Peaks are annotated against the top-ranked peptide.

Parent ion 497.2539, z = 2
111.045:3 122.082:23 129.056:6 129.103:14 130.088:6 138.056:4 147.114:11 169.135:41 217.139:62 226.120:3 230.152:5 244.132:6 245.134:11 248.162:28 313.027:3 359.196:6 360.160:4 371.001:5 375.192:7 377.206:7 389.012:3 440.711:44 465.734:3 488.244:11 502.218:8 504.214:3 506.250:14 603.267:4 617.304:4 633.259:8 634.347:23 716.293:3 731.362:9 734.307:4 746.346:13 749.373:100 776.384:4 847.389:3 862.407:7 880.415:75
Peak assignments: {"749.37": "y6", "880.42": "y7", "217.14": "a2", "440.71": "y7++", "248.16": "y2", "634.35": "y5", "129.10": "y1-H2O", "506.25": "y4", "746.35": "b6", "488.24": "precursor-H2O++", "245.13": "b2", "147.11": "y1", "731.36": "y6-H2O", "502.22": "int DKEE", "862.41": "y7-H2O", "377.21": "y3", "375.19": "y6++", "359.20": "y3-H2O", "244.13": "int DK", "130.09": "y1-NH3", "230.15": "y2-H2O", "617.30": "b5", "360.16": "b3", "847.39": "b7", "504.21": "int MDKE"}
Peptide: IMDKEETK
Conf.: very high
Chemical formula: C41H72N10O16S | Monoisotopic mass: 992.4848 Da | Mass error: +8.4 ppm | Cleavages seen: 7 of 7 | Measured neutral mass: 992.493 Da | Order not fixed by the main ion series: none

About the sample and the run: Taxon: Homo sapiens. Digestion protease: trypsin. MS/MS fragmentation: HCD.